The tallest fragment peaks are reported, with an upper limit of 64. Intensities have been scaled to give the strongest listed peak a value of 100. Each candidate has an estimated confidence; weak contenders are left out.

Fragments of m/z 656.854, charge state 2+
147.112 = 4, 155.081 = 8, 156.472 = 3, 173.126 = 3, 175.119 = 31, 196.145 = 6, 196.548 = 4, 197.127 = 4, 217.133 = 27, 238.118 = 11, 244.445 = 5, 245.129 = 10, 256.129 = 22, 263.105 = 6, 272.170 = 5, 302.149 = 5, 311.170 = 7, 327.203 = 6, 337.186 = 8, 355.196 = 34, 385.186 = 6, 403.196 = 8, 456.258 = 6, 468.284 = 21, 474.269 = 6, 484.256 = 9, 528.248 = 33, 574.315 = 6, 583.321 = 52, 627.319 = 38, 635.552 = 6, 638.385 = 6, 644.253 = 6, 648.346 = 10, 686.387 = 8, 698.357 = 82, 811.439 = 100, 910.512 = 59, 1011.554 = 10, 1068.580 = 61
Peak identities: 175.119 -> y_1, 528.248 -> y_4, 627.319 -> y_5, 698.357 -> y_6, 811.439 -> y_7, 910.512 -> y_8, 1011.554 -> y_9, 1068.580 -> y_10, 583.321 -> y_11²⁺, 245.129 -> b_2, 302.149 -> b_3, 403.196 -> b_4, 686.387 -> b_7, 574.315 -> y_11-H2O²⁺, 385.186 -> b_4-H2O, 484.256 -> b_5-H2O, 217.133 -> a_2, 648.346 -> precursor-NH3²⁺, 155.081 -> internal PG, 238.118 -> internal PGT-H2O, 256.129 -> internal PGT, 355.196 -> internal PGTV, 468.284 -> internal PGTVI
Candidate sequences: {"FPGTVIAVTHDR": "99%"}
Mods: none; Chemical formula: C59H93N17O17; Calculated monoisotopic mass: 1311.6935 Da; Cleavages seen: 9 of 11; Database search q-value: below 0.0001

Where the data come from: Recorded for this sample: organism: Bdellovibrio bacteriovorus; material: cells; extract: whole cell extract; method: Q Exactive, HCD, 120 min gradient. The enzyme used for digestion was trypsin. Dissociation method: HCD.